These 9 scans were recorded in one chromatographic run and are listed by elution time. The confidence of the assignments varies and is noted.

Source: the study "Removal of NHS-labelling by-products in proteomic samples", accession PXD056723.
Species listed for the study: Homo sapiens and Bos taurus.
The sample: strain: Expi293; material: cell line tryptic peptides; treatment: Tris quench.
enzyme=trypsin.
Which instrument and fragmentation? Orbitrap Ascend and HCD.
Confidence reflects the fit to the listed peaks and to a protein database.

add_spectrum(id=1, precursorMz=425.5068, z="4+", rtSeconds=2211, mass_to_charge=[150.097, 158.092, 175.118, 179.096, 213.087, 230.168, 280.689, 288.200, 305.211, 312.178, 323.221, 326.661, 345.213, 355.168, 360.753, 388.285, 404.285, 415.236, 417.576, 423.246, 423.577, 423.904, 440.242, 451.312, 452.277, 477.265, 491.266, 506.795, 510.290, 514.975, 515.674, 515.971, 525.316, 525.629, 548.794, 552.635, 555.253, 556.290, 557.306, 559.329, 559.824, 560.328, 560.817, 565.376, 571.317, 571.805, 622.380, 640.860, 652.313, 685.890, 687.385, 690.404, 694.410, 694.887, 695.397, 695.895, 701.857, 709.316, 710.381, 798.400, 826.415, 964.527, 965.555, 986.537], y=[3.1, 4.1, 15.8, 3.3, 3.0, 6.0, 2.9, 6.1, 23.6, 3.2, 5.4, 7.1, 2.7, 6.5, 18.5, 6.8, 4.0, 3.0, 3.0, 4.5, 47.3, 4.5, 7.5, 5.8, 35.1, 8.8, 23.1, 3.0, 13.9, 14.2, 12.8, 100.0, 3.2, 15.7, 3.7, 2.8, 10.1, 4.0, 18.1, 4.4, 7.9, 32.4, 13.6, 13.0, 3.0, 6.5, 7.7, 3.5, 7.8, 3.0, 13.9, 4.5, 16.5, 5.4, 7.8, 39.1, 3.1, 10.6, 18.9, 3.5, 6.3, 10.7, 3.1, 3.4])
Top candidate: not identified
Neutral mass: 1697.998 Da

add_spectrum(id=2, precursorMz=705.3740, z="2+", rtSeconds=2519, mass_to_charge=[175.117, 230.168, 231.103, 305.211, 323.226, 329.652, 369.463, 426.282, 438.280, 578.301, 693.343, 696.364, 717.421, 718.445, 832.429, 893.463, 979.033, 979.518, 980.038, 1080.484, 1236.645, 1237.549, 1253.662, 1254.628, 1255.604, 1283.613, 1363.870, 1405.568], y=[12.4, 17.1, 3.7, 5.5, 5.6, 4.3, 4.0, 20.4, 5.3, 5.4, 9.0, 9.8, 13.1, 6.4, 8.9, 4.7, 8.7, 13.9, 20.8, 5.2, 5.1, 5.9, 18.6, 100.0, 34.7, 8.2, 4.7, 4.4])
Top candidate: (+304.21)-SADDSLSGVVR
Confidence: 75%
Runners-up: another sequence or form (prob. 25%)
Neutral mass: 1408.733 Da
Assigned peaks:
y7 717.42
y1 175.12
prec-H2O²⁺ 696.36
b4 693.34
intact tag 305.21
b3 578.30
b6 893.46

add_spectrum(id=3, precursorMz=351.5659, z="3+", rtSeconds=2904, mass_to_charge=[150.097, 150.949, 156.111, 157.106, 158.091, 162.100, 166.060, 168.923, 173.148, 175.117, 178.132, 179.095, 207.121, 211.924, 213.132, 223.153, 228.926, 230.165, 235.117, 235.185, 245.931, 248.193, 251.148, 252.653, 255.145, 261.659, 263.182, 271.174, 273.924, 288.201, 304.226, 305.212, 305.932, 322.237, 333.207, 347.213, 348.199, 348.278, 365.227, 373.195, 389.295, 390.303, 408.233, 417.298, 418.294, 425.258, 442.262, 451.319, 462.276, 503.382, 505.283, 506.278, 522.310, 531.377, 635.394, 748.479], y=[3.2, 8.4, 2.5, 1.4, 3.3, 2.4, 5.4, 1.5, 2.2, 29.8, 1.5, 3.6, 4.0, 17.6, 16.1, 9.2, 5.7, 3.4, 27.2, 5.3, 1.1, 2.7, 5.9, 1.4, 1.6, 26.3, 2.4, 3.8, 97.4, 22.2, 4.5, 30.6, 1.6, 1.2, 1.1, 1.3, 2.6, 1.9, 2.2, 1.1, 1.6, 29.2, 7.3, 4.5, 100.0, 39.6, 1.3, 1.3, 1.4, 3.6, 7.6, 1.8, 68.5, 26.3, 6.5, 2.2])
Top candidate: not identified
Neutral mass: 1051.676 Da

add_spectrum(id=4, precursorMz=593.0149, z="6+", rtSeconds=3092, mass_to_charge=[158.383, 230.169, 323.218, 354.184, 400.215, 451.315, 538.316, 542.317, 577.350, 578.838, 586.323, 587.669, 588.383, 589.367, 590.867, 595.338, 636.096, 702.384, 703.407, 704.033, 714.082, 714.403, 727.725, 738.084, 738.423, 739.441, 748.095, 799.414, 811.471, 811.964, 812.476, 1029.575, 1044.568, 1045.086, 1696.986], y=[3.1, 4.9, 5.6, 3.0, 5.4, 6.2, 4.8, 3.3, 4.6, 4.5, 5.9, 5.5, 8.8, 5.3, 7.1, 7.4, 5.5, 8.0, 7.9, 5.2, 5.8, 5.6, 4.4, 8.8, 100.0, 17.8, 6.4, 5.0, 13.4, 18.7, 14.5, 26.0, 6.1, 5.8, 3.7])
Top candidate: no reliable match
Neutral mass: 3552.046 Da

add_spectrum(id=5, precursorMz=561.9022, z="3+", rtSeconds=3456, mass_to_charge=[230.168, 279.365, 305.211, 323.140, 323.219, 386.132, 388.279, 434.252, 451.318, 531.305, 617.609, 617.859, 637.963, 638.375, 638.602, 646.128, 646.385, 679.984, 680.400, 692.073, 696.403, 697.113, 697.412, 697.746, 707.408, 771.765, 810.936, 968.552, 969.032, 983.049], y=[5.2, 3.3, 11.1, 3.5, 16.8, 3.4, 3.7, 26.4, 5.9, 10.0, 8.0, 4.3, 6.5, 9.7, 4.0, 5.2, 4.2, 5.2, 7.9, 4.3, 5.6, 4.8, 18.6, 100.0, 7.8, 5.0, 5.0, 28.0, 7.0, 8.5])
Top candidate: no confident match
Neutral mass: 1682.685 Da

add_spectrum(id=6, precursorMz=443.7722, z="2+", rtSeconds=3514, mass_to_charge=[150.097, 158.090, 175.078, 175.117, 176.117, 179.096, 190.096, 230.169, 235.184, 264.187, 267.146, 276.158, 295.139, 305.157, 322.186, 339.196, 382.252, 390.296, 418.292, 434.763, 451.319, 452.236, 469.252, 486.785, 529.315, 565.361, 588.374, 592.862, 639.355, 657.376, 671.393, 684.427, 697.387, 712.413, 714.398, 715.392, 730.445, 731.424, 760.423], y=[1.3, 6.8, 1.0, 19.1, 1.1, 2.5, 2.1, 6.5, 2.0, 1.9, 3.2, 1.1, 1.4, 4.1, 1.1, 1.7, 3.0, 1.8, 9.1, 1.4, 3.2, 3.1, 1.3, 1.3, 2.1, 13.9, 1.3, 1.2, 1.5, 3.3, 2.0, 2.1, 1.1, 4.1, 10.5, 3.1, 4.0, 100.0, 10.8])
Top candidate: unidentified
Neutral mass: 885.530 Da

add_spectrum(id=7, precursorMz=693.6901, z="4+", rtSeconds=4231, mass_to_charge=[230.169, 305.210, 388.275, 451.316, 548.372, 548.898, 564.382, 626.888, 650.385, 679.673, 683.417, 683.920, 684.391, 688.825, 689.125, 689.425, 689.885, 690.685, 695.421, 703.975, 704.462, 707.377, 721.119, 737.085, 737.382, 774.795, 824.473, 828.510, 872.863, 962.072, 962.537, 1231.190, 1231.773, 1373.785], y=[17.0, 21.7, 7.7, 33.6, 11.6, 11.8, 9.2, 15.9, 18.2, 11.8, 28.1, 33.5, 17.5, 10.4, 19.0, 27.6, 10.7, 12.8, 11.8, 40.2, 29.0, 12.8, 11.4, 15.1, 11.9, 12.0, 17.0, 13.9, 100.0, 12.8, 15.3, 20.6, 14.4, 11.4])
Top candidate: (+304.21)-MGVDK(+304.21)IIPVDK(+304.21)LVK(+304.21)
Confidence: 40%
Runners-up: another sequence or form (prob. 60%)
Neutral mass: 2770.731 Da
Assigned peaks:
y7²⁺ 703.98
y1 451.32
b7²⁺ isotope 683.92
b7²⁺ 683.42
prec-NH3⁴⁺ 689.43
y10³⁺ 689.13
b6²⁺ 626.89
b4 707.38

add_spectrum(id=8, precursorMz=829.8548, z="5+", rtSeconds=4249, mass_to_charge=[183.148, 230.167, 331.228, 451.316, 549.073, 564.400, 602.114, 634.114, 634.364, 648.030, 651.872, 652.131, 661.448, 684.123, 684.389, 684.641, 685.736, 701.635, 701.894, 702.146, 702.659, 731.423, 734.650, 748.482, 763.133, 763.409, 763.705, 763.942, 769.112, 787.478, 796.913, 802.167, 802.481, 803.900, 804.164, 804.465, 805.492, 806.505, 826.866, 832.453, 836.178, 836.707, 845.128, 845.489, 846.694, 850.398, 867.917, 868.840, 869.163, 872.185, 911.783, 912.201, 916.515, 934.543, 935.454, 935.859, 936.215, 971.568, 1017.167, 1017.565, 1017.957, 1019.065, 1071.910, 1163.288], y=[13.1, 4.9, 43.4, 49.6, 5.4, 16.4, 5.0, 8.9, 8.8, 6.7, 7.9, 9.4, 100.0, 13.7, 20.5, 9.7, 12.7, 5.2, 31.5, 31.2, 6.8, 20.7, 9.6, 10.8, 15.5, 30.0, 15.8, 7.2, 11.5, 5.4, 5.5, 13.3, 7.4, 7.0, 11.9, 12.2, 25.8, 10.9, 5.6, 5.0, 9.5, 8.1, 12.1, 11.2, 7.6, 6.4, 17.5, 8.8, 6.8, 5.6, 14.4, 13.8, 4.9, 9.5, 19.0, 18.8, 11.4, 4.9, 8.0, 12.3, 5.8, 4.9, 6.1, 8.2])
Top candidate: unassigned
Neutral mass: 4144.238 Da

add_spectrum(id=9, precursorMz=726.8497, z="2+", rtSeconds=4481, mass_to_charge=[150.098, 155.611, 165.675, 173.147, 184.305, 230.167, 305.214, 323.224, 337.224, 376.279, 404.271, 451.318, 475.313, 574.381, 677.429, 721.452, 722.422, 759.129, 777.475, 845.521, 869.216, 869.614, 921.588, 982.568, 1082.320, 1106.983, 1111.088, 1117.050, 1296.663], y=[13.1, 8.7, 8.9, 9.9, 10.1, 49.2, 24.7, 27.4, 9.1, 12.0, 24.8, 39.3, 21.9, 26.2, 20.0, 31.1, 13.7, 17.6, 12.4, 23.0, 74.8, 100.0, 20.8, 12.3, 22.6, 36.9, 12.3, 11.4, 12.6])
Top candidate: none found
Neutral mass: 1451.685 Da